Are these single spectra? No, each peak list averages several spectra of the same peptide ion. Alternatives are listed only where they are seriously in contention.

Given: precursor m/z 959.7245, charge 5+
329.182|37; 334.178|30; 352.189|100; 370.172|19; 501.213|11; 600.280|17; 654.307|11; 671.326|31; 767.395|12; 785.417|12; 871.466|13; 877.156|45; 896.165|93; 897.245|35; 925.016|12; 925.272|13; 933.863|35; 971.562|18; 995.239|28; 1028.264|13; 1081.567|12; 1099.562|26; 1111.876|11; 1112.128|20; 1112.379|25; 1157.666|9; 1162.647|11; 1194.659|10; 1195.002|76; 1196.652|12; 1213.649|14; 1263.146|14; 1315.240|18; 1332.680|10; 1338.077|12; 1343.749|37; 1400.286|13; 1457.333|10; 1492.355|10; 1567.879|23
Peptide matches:
1. TQVLNDISLDIPSGQMVALLGPSGSGKTTLLRIIAGLEHQTSGHIR (confidence 90%)
PTMs: none
Chemical formula: C208H353N61O66S
Matched intensity: 62%
Source protein: Sulfate/thiosulfate import ATP-binding protein CysA (cysA, P16676)
Position in protein: 15-60
Stretches of unproven order: T1-V3, L4-D6, I7-S8, L9-D10, S13-M16, P22-G24, S25-R46
What each peak is: 329.182 is b3, 370.172 is internal-PSGQ, 501.213 is internal-PSGQM, 600.280 is internal-PSGQMV, 654.307 is b6-NH3, 671.326 is b6, 767.395 is b7-NH3, 871.466 is b8, 877.156 is y25^3, 896.165 is y26^3, 933.863 is y27^3, 971.562 is y28^3, 995.239 is y29^3, 1028.264 is y30^3, 1081.567 is b10-H2O, 1099.562 is b10, 1162.647 is y34^3, 1194.659 is y22^2, 1195.002 is y35^3, 1315.240 is y25^2, 1343.749 is y26^2, 1400.286 is y27^2, 1492.355 is y29^2

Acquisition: Species of origin: Escherichia coli. Fragmentation used: HCD.